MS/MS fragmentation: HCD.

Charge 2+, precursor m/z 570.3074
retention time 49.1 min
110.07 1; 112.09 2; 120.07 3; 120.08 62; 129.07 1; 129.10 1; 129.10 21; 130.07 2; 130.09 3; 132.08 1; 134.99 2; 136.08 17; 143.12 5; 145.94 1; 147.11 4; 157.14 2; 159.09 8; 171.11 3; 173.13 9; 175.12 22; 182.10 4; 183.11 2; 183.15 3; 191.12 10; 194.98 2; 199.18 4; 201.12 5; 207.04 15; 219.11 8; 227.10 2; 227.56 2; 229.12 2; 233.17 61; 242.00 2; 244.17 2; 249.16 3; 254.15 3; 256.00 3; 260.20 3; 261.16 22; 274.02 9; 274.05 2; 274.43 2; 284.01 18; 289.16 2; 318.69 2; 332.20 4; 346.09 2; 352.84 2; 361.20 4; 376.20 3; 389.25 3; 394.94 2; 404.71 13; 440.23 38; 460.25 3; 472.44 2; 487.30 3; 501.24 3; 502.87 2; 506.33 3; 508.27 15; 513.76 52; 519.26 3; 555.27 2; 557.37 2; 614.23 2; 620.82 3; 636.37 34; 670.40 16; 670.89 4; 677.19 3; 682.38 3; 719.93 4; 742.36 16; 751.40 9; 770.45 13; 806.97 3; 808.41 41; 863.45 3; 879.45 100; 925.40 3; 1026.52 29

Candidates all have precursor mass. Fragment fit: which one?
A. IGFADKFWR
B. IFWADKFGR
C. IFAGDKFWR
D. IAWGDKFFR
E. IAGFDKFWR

(C)
In terms of matched b and y ions, the counts are 10 for A, 6 for B, 15 for C, 3 for D and 9 for E.

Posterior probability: 99%
Explained peaks: 112.09 (Imm-R-NH3) | 120.08 (Imm-F) | 129.07 (int. AG) | 159.09 (Imm-W) | 175.12 (y1) | 191.12 (int. FA-CO) | 219.11 (int. FA) | 233.17 (a2) | 261.16 (b2) | 318.69 (y4++) | 332.20 (b3) | 361.20 (y2) | 376.20 (y5++) | 404.71 (y6++) | 440.23 (y7++) | 508.27 (y3) | 513.76 (y8++) | 636.37 (y4) | 751.40 (y5) | 808.41 (y6) | 879.45 (y7) | 1026.52 (y8)